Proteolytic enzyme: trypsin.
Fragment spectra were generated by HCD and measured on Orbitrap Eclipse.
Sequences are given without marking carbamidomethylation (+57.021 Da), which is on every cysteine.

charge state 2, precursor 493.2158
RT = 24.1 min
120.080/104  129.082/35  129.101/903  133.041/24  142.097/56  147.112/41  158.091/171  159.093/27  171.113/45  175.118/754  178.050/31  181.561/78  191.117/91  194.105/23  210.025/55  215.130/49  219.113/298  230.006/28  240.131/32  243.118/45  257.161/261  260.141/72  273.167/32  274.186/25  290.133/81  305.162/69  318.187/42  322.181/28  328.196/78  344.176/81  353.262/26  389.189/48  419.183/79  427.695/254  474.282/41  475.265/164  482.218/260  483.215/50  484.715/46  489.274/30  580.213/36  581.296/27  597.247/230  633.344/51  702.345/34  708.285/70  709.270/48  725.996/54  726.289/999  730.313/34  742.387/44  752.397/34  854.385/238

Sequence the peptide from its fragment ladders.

For the precursor at m/z 493.2158 in charge state 2+, the neutral mass is 984.417 Da.

y ions read from the C-terminal end; the starting point is water plus a proton (19.018):
y1 175.118: +156.100 = R
y3 482.218: +307.100 = a gap consistent with C(+57.02) + F
y4 597.247: +115.029 = D
y5 726.289: +129.042 = E
y6 854.385: +128.096 = K
MH+ minus the last y ion: 131.04 = M

For the b series, read from the N-terminus and start from a proton (1.007):
b2 260.141: +259.134 = a gap consistent with K + M
b3 389.189: +129.048 = E

So far the sequence reads MKED{307.100}R, with masses in place of the unread parts.

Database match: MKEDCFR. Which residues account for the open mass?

Gap 307.100 -> C[Carbamidomethyl]F (307.099)
The peptide's calculated mass is 984.416 Da.

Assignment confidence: 99%
Explained peaks: 120.08 Imm-F; 158.09 y(1)-NH3; 159.09 y(1)-NH3 iso1; 175.12 y(1); 243.12 b(2)-NH3; 260.14 b(2); 305.16 y(2)-NH3; 389.19 b(3); 419.18 y(6)-NH3++; 427.70 y(6)++; 482.22 y(3); 580.21 y(4)-NH3; 597.25 y(4); 708.29 y(5)-H2O; 709.27 y(5)-NH3; 726.29 y(5); 854.39 y(6)